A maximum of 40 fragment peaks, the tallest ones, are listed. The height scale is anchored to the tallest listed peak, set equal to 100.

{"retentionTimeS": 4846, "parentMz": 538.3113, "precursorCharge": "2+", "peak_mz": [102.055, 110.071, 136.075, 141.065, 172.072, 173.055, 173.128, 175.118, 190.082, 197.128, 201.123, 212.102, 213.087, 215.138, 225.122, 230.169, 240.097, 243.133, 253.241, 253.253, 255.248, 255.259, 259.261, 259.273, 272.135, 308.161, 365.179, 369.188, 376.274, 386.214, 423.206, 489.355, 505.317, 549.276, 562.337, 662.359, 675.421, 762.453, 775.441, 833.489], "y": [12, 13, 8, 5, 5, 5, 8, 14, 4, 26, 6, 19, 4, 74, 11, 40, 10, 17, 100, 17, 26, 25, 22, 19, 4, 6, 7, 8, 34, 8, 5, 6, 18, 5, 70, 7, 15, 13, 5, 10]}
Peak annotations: 102.06: a1; 215.14: a2; 225.12: b2-H2O; 230.17: tag ion; 243.13: b2; 376.27: y1; 505.32: y2; 562.34: y3; 675.42: y4; 762.45: y5; 833.49: y6
Leading candidate: EIASLGEK(tmt) [99%]
Modified residues: a TMT 6/10/11-plex tag on K8; Molecular formula: C44[13C]4H83N10[15N]O16; Theoretical neutral mass: 1074.6124 Da; Mass error: -4.0 ppm; Backbone bonds with an ion: 6 of 7; Protein match: Dihydrolipoyllysine-residue succinyltransferase component of 2-oxoglutarate dehydrogenase complex, mitochondrial (MGAL_10B054022, A0A8B6D685); Neutral mass: 1074.608 Da

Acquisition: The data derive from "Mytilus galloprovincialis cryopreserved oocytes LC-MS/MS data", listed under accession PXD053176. Sample organism: Mytilus galloprovincialis. Conditions of this sample: material: oocytes; multiplexed conditions: seawater control, DMSO 1.5 M, ethylene glycol 1.5 M, each cryoprotectant with flash freezing or monitored slow freezing; fraction: 1. The protein sample was treated with trypsin for digestion. Measured on LTQ Orbitrap Elite.